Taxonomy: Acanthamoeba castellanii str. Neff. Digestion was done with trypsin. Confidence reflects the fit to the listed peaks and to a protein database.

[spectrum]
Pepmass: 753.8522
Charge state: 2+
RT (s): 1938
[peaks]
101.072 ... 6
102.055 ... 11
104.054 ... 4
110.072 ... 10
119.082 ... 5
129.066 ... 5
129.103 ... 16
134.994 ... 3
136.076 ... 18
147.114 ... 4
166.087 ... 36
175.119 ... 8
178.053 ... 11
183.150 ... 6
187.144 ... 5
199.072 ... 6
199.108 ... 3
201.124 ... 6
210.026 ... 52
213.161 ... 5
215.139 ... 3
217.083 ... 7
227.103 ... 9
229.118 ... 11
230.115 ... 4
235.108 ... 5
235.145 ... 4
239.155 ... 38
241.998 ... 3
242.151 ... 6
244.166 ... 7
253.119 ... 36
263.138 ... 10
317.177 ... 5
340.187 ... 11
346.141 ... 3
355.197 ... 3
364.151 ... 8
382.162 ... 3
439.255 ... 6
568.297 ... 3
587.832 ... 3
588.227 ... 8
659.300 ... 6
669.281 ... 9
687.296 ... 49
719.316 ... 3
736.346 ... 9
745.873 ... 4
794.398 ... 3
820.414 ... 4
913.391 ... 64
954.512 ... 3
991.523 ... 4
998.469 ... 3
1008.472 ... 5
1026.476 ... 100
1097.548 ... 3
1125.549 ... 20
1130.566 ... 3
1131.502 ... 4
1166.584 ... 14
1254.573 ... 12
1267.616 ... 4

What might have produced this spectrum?
KGGDDDVPELVESF - 0.99

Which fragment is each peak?
y1+ at 166.087, y2+ at 253.119, y3+ at 382.162, y7+ at 820.414, b6+ at 588.227, b7+ at 687.296, b9+ at 913.391, b10+ at 1026.476, b11+ at 1125.549, y2-H2O+ at 235.108, y3-H2O+ at 364.151, b7-H2O+ at 669.281, b10-H2O+ at 1008.472, a7+ at 659.300, a11+ at 1097.548, int ES-H2O at 199.072, int PE-CO at 199.108, int VE-CO at 201.124, int LV at 213.161, int ES at 217.083, int PE at 227.103, int VE at 229.118, int PEL at 340.187, int VPEL at 439.255, int PELVE at 568.297, immonium E at 102.055

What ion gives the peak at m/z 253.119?
m/z 253.119, ion y2+, the last 2 residues (SF), charge 1+.

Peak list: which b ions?
b6, b7, b9, b10 and b11.

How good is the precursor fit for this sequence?
A theoretical m/z of 753.8516 puts the error at +0.8 ppm.

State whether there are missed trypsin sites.
1 found, after K1.